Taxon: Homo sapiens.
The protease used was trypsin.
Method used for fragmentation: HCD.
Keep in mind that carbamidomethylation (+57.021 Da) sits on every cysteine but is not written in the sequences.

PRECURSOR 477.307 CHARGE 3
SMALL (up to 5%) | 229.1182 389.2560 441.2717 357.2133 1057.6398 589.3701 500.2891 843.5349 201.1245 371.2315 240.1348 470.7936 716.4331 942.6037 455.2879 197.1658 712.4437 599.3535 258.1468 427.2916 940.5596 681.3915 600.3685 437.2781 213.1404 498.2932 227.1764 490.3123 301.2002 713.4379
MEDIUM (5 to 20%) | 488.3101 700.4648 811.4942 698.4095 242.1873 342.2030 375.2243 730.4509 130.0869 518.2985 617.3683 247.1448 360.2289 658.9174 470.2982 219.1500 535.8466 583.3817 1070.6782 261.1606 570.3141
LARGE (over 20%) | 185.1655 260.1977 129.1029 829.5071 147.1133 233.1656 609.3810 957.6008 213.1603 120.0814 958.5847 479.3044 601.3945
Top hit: LVFLKEVLLDIK
ID confidence: firm
Chemical formula: C70H120N14O17; Calculated monoisotopic mass: 1428.8956 Da; Matched intensity: 82%; Bond coverage: 10 of 11; Protein: Protein kinase C and casein kinase substrate in neurons protein 1 (PACSIN1, Q9BY11); Species: Homo sapiens; Order not fixed by the main ion series: K5-E6
Peak assignments: 147.1133: y1, 260.1977: y2, 375.2243: y3, 488.3101: y4, 601.3945: y5, 301.2002: y5++, 700.4648: y6, 957.6008: y8, 479.3044: y8++, 1070.6782: y9, 535.8466: y9++, 609.3810: y10++, 658.9174: y11++, 213.1603: b2, 360.2289: b3, 730.4509: b6, 942.6037: b8, 129.1029: y1-H2O, 130.0869: y1-NH3, 242.1873: y2-H2O, 357.2133: y3-H2O, 470.2982: y4-H2O, 583.3817: y5-H2O, 470.7936: y8-NH3++, 712.4437: b6-H2O, 185.1655: a2, 201.1245: internal EV-CO, 219.1500: internal VF-CO, 227.1764: internal LL, 229.1182: internal EV, 233.1656: internal FL-CO, 240.1348: internal KE-H2O, 247.1448: internal VF, 258.1468: internal KE, 261.1606: internal FL, 342.2030: internal EVL, 371.2315: internal LKE, 389.2560: internal FLK, 441.2717: internal VLLD, 455.2879: internal EVLL, 518.2985: internal FLKE, 120.0814: Imm-F